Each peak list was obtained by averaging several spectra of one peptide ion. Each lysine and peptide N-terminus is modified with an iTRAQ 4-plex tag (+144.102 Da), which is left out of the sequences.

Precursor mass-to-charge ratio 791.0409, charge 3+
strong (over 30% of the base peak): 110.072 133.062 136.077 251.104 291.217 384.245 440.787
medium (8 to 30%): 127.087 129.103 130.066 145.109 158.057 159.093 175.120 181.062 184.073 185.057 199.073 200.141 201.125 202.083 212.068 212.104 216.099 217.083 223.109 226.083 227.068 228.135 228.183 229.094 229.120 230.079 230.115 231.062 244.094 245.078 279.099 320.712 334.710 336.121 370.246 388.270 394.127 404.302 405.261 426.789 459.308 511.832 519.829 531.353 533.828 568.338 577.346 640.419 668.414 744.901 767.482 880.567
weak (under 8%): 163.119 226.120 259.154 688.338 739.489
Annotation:
110.072: Imm-H
133.062: y1
136.077: Imm-Y
145.109: intact tag
159.093: Imm-W
201.125: internal DI-CO
223.109: internal SY-CO
229.120: internal DI
231.062: internal DD
244.094: y2-H2O
245.078: y2-NH3
251.104: internal SY
259.154: b1
279.099: internal DY
334.710: b3²⁺
336.121: internal YGD
384.245: b4²⁺
394.127: internal DYD
440.787: b5²⁺
531.353: b2
533.828: b6²⁺
568.338: b7-H2O²⁺
577.346: b7²⁺
640.419: a3
668.414: b3
739.489: a4
744.901: b10²⁺
767.482: b4
880.567: b5
Call: NKHVIWSYGDIDYDDEN, confident, 99%
Formula: C100[13C]6H151N25[15N]2O35 | Calculated mass: 2370.1008 Da | Intensity explained: 59%

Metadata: The sample is from Plasmodium falciparum. Fragmentation was done with HCD.